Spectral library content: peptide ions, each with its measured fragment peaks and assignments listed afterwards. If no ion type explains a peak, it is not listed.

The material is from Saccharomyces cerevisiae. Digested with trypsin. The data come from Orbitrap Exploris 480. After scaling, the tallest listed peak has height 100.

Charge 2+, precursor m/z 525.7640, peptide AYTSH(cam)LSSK
129.103 18 y1-H2O | 130.086 16 y1-NH3 | 136.076 100 immonium Y | 147.113 25 y1 | 207.112 97 a2 | 234.145 14 y2 | 235.108 24 b2 | 282.119 16 int SH(cam) |
308.172 12 int H(cam)L | 321.177 15 y3 | 383.170 15 int TSH(cam) | 408.716 27 y7 2+ | 490.247 30 y8 2+ | 496.251 25 int TSH(cam)L | 617.269 13 b5 | 628.338 16 y5 |
715.372 34 y6 | 798.418 9 y7-H2O | 816.422 87 y7 | 817.379 9 b7 | 979.480 15 y8
Match confidence: 90%